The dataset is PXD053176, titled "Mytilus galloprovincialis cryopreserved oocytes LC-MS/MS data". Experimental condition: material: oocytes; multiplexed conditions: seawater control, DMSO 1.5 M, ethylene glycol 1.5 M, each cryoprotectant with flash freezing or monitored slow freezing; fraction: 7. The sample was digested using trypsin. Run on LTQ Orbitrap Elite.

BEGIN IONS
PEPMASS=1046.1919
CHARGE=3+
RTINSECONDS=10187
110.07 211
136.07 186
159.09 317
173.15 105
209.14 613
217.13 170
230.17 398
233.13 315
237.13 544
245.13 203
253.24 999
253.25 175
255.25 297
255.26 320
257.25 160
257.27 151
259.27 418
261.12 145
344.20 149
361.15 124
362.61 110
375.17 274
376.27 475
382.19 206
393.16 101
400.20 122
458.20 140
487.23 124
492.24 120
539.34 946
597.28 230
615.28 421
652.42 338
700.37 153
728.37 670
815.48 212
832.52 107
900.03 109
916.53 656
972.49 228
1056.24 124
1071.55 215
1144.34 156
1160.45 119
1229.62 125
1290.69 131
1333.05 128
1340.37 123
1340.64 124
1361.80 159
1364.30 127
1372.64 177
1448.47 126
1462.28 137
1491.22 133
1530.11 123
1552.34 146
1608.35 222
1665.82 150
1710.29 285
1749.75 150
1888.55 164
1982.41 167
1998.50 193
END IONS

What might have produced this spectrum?
* HVYSQLPFVWTNPYNTC[Carbamidomethyl]ITYIYK[TMT6plex]	99%

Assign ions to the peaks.
110.07 (immonium H); 136.07 (immonium Y); 159.09 (immonium W); 209.14 (a2); 217.13 (int PF-CO); 230.17 (cleaved tag); 233.13 (int PY-CO); 237.13 (b2); 245.13 (int PF); 261.12 (int PY); 344.20 (int PFV); 375.17 (int NPY); 376.27 (y1); 382.19 (b3-H2O); 400.20 (b3); 487.23 (b4); 492.24 (int YSQL); 539.34 (y2); 597.28 (b5-H2O); 615.28 (b5); 652.42 (y3); 700.37 (a6); 728.37 (b6); 815.48 (y4); 916.53 (y5); 972.49 (b8); 1071.55 (b9); 1290.69 (y8); 1372.64 (b22-NH3(2+))

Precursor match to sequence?
The expected m/z is 1046.1983, making the error -6.1 ppm.